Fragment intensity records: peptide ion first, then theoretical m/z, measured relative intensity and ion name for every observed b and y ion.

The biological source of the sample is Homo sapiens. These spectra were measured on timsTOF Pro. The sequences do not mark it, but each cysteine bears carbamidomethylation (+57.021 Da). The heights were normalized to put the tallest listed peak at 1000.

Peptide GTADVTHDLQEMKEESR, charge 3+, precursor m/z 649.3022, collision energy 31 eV
262.15 [206] [y2+]
324.67 [149] [y5++]
345.14 [496] [b4+]
390.19 [482] [y6++]
391.19 [420] [y3+]
399.17 [127] [b8++]
444.21 [265] [b5+]
454.71 [172] [y7++]
455.72 [175] [b9++]
518.74 [127] [y8++]
519.75 [284] [b10++]
520.24 [642] [y4+]
545.26 [163] [b6+]
575.28 [223] [y9++]
584.27 [144] [b11++]
632.80 [346] [y10++]
648.33 [603] [y5+]
649.79 [138] [b12++]
682.32 [318] [b7+]
701.33 [921] [y11++]
751.85 [1000] [y12++]
778.36 [330] [b14++]
779.37 [516] [y6+]
797.34 [197] [b8+]
801.38 [507] [y13++]
842.88 [180] [b15++]
858.90 [448] [y14++]
886.39 [34] [b16++]
894.42 [578] [y15++]
908.41 [386] [y7+]
910.43 [251] [b9+]
1036.47 [197] [y8+]
1038.49 [28] [b10+]
1149.56 [107] [y9+]
1167.53 [90] [b11+]
1264.58 [265] [y10+]
1298.57 [62] [b12+]

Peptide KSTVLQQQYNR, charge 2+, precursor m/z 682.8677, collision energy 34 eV
216.13 [619] [b2+]
289.16 [257] [y2+]
317.18 [401] [b3+]
416.25 [329] [b4+]
452.23 [290] [y3+]
529.33 [335] [b5+]
580.28 [612] [y4+]
657.39 [309] [b6+]
708.34 [730] [y5+]
785.45 [164] [b7+]
836.40 [697] [y6+]
913.51 [66] [b8+]
949.48 [1000] [y7+]
1048.55 [79] [y8+]
1076.57 [158] [b9+]
1149.60 [434] [y9+]
1190.62 [72] [b10+]
1236.63 [329] [y10+]

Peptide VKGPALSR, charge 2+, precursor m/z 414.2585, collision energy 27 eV
228.17 [94] [b2+]
262.15 [41] [y2+]
375.24 [103] [y3+]
446.27 [79] [y4+]
543.32 [200] [y5+]
566.37 [16] [b6+]
600.35 [1000] [y6+]
728.44 [130] [y7+]

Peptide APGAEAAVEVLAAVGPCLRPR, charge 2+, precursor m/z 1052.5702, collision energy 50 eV
497.24 [750] [b6+]
541.36 [212] [y4+]
796.38 [404] [b9+]
798.44 [789] [y6+]
855.46 [1000] [y7+]
1079.57 [212] [b12+]
1096.60 [481] [y10+]
1437.80 [192] [y13+]

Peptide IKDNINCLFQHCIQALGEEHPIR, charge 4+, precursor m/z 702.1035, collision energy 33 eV
261.66 [322] [y4++]
357.21 [279] [b3+]
385.26 [1000] [y3+]
419.21 [550] [y7++]
471.26 [350] [b4+]
475.76 [214] [y8++]
511.27 [336] [y9++]
522.31 [386] [y4+]
575.30 [614] [y10++]
584.34 [493] [b5+]
651.36 [507] [y5+]
692.35 [593] [b11++]
698.38 [86] [b6+]
711.86 [336] [y12++]
772.36 [286] [b12++]
780.39 [750] [y13++]
780.40 [779] [y6+]
828.90 [471] [b13++]
837.42 [729] [y7+]
844.42 [164] [y14++]
858.41 [293] [b7+]
892.93 [993] [b14++]
917.95 [622] [y15++]
928.45 [414] [b15++]
950.51 [450] [y8+]
971.50 [364] [b8+]
974.50 [279] [y16++]
984.99 [264] [b16++]
1021.54 [71] [y9+]
1054.51 [628] [y17++]
1078.02 [186] [b18++]
1111.53 [171] [y18++]
1142.55 [386] [b19++]
1149.60 [179] [y10+]
1262.69 [286] [y11+]
1422.72 [307] [y12+]

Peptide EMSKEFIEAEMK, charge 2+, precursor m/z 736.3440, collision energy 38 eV
278.15 [533] [y2+]
348.12 [377] [b3+]
407.20 [590] [y3+]
476.22 [98] [b4+]
478.23 [787] [y4+]
605.26 [721] [b5+]
607.28 [705] [y5+]
720.36 [492] [y6+]
752.33 [492] [b6+]
867.43 [1000] [y7+]
994.46 [402] [b8+]
996.47 [524] [y8+]
1065.49 [344] [b9+]
1124.57 [188] [y9+]
1194.53 [287] [b10+]
1211.60 [418] [y10+]
1342.64 [172] [y11+]

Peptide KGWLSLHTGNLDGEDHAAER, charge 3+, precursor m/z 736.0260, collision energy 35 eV
292.15 [478] [y5++]
304.16 [442] [y2+]
349.66 [572] [y6++]
372.20 [522] [b3+]
375.20 [398] [y3+]
442.70 [928] [y8++]
446.24 [333] [y4+]
462.26 [449] [b8++]
485.29 [203] [b4+]
490.77 [348] [b9++]
500.21 [543] [y9++]
547.79 [362] [b10++]
556.75 [442] [y10++]
572.32 [362] [b5+]
583.29 [652] [y5+]
604.33 [268] [b11++]
613.77 [188] [y11++]
642.28 [565] [y12++]
661.85 [500] [b12++]
685.40 [362] [b6+]
690.36 [333] [b13++]
692.81 [435] [y13++]
698.32 [225] [y6+]
754.88 [232] [b14++]
761.34 [486] [y14++]
812.39 [348] [b15++]
817.88 [225] [y15++]
822.46 [246] [b7+]
827.36 [80] [y7+]
861.40 [413] [y16++]
880.92 [152] [b16++]
884.39 [80] [y8+]
916.44 [761] [b17++]
917.94 [196] [y17++]
951.96 [304] [b18++]
980.53 [355] [b9+]
999.41 [268] [y9+]
1010.98 [297] [y18++]
1016.48 [587] [b19++]
1039.49 [1000] [y19++]
1112.50 [80] [y10+]
1283.56 [398] [y12+]
1322.69 [232] [b12+]
1384.61 [80] [y13+]

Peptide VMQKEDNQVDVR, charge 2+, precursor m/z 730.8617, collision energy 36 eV
231.12 [1000] [b2+]
274.19 [480] [y2+]
359.17 [196] [b3+]
389.21 [608] [y3+]
487.27 [108] [b4+]
488.28 [343] [y4+]
616.31 [265] [b5+]
616.34 [216] [y5+]
730.38 [451] [y6+]
731.34 [627] [b6+]
845.41 [98] [y7+]
974.45 [667] [y8+]
1187.54 [98] [b10+]
1286.60 [265] [b11+]

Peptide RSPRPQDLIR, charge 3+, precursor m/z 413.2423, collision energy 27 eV
244.14 [731] [b2+]
249.15 [654] [b4++]
288.20 [269] [y2+]
341.19 [615] [b3+]
401.29 [279] [y3+]
419.22 [1000] [b7++]
475.76 [539] [b8++]
497.79 [625] [y8++]
516.31 [433] [y4+]
532.30 [452] [b9++]
541.31 [500] [y9++]
594.35 [221] [b5+]
644.37 [346] [y5+]
741.43 [529] [y6+]
950.52 [250] [b8+]

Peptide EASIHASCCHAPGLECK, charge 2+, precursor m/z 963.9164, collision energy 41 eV
307.14 [318] [y2+]
538.26 [727] [b5+]
549.27 [849] [y4+]
606.29 [970] [y5+]
609.30 [788] [b6+]
696.33 [333] [b7+]
703.34 [894] [y6+]
774.38 [758] [y7+]
856.36 [561] [b8+]
911.44 [864] [y8+]
1016.39 [833] [b9+]
1153.45 [758] [b10+]
1224.49 [167] [b11+]
1231.50 [1000] [y10+]
1318.53 [621] [y11+]
1321.54 [318] [b12+]
1389.57 [379] [y12+]